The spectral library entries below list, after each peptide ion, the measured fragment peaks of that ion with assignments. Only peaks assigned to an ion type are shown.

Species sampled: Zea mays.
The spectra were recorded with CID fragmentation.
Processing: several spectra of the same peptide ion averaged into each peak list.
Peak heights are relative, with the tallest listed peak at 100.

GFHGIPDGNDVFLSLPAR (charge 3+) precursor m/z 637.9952
```text
343.202,18 y3
399.172,9 b4
456.285,18 y4
484.260,6 a5
497.200,6 b10-NH3++
499.170,16 int. PDGND
505.712,28 b10++
512.253,29 b5
543.316,88 y5
555.246,18 b11++
628.779,14 b12++
656.399,70 y6
685.319,6 b13++
724.331,6 b7
781.352,7 b8
803.466,100 y7
895.393,8 b9
902.532,8 y8
1010.419,43 b10
1109.487,24 b11
1256.554,7 b12
```
ID confidence: 99%

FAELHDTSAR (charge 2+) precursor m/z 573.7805
```text
191.113,5 a2
219.109,7 b2
333.183,4 y3
343.658,16 y6++
348.149,23 b3
400.200,12 y7++
434.229,20 y4
455.716,9 y8-H2O++
461.232,6 b4
464.720,15 y8++
500.238,25 y9++
532.226,3 y5-NH3
549.254,55 y5
564.766,9 precursor-H2O++
570.294,11 a5
598.289,9 b5
668.301,4 y6-H2O
669.286,7 y6-NH3
686.311,100 y6
713.313,7 b6
782.364,3 y7-NH3
799.394,39 y7
910.423,4 y8-H2O
928.434,32 y8
999.472,12 y9
```
ID confidence: 99%

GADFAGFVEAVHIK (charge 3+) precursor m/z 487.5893
```text
244.089,23 b3
339.696,11 y6-H2O++
373.138,9 b4-H2O
376.183,15 int. FVE
391.153,14 b4
397.250,18 y3
423.196,9 int. FAGF
437.207,25 int. EAVH
496.318,25 y4
501.206,9 b6-H2O
567.351,64 y5
678.392,23 y6-H2O
696.392,100 y6
795.467,60 y7
942.526,9 y8
999.542,26 y9
1070.585,18 y10
1071.575,19 y10 13C
```
ID confidence: 99%

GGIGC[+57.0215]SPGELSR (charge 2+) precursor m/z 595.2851
```text
228.131,3 b3
262.146,5 y2
285.150,7 b4
364.183,3 y7-H2O++
375.228,6 y3
417.184,5 a5
445.179,6 b5
481.711,3 y9++
504.214,7 a6
504.267,2 y4
532.209,7 b6
538.257,5 y10++
561.290,12 y5
586.272,14 precursor-H2O++
641.319,4 y6-NH3
658.341,100 y6
745.372,72 y7
905.400,32 y8
962.421,73 y9
```
ID confidence: 99%